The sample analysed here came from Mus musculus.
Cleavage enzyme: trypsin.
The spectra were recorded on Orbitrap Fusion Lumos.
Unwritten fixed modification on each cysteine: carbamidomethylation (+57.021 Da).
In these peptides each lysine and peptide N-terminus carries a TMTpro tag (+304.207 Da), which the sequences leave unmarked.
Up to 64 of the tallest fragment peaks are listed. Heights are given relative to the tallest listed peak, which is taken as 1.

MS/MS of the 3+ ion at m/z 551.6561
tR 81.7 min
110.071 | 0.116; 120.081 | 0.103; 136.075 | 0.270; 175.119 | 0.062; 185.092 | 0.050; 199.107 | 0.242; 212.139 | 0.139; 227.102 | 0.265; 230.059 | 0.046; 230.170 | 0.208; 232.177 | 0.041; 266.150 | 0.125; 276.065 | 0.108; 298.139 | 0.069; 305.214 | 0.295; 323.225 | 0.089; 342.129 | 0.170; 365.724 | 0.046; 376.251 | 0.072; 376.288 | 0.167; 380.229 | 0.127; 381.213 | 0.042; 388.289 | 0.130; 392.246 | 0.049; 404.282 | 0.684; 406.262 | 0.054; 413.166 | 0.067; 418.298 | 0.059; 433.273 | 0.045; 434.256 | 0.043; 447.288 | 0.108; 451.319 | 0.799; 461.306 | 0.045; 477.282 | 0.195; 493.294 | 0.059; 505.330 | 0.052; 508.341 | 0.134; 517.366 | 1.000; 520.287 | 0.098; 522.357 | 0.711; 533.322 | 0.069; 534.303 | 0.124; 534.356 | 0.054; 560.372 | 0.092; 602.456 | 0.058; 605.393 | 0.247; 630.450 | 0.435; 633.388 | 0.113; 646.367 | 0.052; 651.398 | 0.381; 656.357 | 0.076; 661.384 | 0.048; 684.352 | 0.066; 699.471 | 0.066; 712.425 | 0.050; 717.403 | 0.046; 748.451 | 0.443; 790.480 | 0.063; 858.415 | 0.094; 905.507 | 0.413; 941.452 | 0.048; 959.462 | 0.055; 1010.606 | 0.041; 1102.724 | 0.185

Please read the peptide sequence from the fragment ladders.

Since the precursor at m/z 551.6561 has charge 3+, its neutral mass is 1651.946 Da.

y ions, from the C-terminus, starting at water plus a proton (19.018):
y1 451.319: +432.301 = K(+304.21)
y2 522.357: +71.038 = A
y3 651.398: +129.041 = E
y4 748.451: +97.053 = P
From the last y ion to the intact peptide (MH+): 904.50 = an open gap

b ions in order from the N-terminus, measured from a proton (1.007):
b1 404.282: +403.275 = V with the terminal +304.21
b2 517.366: +113.084 = L/I
b3 630.450: +113.084 = L/I
b4 790.480: +160.030 = C(+57.02)
b5 905.507: +115.027 = D

Result: VLLCDPEAK, 1651.946 Da (calculated). Telling L from I takes more than these masses.

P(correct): 99%
Peak annotations: {"b2": 517.366, "y1": 451.319, "y2": 522.357, "b1": 404.282, "y4": 748.451, "b3": 630.450, "b5": 905.507, "y3": 651.398, "whole tag": 305.214, "PE internal": 227.102, "PE-CO internal": 199.107, "DPE internal": 342.129, "a1": 376.288, "y3-H2O": 633.388, "CD internal": 276.065, "PEA internal": 298.139, "DPEA internal": 413.166, "b4": 790.480, "a3": 602.456, "y2-NH3": 505.330, "y4-H2O++": 365.724}